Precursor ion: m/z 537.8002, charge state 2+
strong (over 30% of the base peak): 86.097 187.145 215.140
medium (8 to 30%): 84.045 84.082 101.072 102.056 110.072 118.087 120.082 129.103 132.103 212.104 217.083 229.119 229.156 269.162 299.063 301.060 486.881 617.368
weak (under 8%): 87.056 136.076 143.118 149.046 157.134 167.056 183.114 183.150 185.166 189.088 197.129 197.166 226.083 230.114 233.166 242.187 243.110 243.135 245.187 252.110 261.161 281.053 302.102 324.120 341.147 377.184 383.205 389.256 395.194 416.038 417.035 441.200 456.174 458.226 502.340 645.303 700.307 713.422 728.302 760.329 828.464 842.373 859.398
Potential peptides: {"KLFIDPNEV": "99%"}
Molecular formula: C50H79N11O15 | Calculated mass: 1073.5757 Da | Precursor error: +9.4 ppm | Intensity explained: 36% | Protein: Cyclic AMP-responsive element-binding protein 3-like protein 4 (CREB3L4, Q8TEY5) | Protein positions: 70-78 | Observed mass: 1073.586 Da
Matched peaks:
86.097  immonium L/I
84.082  immonium K-NH3
102.056  immonium E
617.368  b5
118.087  y1
84.045  immonium E-H2O
120.082  immonium F
229.119  y2-H2O
87.056  immonium N
828.464  b7
502.340  b4
341.147  internal PNE
441.200  y4-NH3
456.174  internal DPNE
389.256  b3
242.187  b2
458.226  y4

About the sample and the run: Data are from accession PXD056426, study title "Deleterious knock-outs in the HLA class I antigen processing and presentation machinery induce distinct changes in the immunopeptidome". Species: Homo sapiens. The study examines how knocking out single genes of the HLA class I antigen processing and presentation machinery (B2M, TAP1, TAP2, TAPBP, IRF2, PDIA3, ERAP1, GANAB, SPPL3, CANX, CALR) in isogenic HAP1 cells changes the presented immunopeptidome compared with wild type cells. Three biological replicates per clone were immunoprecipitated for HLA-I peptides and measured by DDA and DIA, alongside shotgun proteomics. Recorded for this sample: strain: HAP1; material: cultured cells; extract: HLA class I immunopeptides (W6/32 immunoprecipitation). Protease: none. The instrument was Q Exactive HF, and the fragmentation method was HCD.